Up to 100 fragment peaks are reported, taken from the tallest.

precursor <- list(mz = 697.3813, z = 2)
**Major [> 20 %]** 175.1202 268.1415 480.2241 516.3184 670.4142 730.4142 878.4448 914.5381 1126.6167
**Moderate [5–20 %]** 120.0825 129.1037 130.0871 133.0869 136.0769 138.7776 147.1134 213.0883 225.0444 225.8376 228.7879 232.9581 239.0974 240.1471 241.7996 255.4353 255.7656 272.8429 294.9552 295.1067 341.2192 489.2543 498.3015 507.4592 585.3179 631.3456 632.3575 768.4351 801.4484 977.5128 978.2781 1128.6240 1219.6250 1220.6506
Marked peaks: y1 (175.1202), PD internal (213.0883), a2 (240.1471), b2 (268.1415), b4 (480.2241), b9++ (489.2543), y4 (516.3184), y5 (631.3456), y6 (730.4142), y7 (801.4484), b8 (878.4448), y8 (914.5381), b9 (977.5128), y10 (1126.6167)
Candidate: [-17.0265]-QRPDLAVDVLER
Conf.: 99%
Chemical formula: C60H100N18O20
Matched intensity: 64%
Cleavages seen: 8 of 11
Protein: Leukocyte-associated immunoglobulin-like receptor 1 (LAIR1, Q6GTX8)
Position in protein: 208-219
Neutral mass: 1392.748 Da

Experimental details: In terms of species, the sample is from Homo sapiens. Method used for fragmentation: HCD.